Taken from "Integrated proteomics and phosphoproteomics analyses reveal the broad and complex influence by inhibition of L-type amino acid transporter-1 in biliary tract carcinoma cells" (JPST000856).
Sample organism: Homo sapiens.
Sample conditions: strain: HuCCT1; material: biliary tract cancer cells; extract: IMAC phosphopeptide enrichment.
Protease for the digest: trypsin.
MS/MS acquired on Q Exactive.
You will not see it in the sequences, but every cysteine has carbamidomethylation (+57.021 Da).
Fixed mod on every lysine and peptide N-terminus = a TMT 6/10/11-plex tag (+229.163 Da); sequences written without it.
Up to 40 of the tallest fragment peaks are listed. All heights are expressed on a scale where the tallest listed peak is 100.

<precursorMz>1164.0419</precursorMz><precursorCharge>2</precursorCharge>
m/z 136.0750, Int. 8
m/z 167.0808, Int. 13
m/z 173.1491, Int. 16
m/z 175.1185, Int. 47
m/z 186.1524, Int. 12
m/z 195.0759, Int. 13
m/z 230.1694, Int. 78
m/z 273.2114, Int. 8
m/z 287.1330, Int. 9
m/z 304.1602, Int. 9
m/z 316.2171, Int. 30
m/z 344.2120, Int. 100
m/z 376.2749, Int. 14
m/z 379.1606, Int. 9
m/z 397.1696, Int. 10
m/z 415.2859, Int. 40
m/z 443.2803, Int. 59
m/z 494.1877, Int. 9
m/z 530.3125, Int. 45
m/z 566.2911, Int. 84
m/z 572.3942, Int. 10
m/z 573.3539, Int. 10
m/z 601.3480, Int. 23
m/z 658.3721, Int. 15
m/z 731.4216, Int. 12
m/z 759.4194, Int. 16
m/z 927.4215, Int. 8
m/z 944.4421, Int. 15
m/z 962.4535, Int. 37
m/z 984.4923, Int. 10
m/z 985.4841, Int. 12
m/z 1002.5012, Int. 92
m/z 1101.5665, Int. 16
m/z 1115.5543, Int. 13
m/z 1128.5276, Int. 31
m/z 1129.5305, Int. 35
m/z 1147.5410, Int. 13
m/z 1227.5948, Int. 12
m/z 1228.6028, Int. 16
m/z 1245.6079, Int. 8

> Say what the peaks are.
175.1185 [y1], 304.1602 [y2], 566.2911 [y4], 962.4535 [y8], 344.2120 [b1], 443.2803 [b2], 530.3125 [b3], 601.3480 [b4], 658.3721 [b5], 759.4194 [b6], 1002.5012 [b8], 1101.5665 [b9], 287.1330 [y2-NH3], 944.4421 [y8-H2O], 1128.5276 [y10-H3PO4], 1227.5948 [y11-H3PO4], 984.4923 [b8-H2O], 985.4841 [b8-NH3], 316.2171 [a1], 415.2859 [a2], 573.3539 [a4], 731.4216 [a6], 397.1696 [int(PPSD)], 136.0750 [immonium Y], 230.1694 [whole tag], 1129.5305 [y10-H3PO4 isotope], 1228.6028 [y11-H3PO4 isotope]

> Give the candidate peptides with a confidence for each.
NVSAGTQDVPS[+79.9663]PPSDYVER
Confidence in the match: strong

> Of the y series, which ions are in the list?
y1, y2, y4 and y8.

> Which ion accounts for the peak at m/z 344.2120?
The annotation at m/z 344.2120 is b1, which stands for the first residue (N), charge 1+.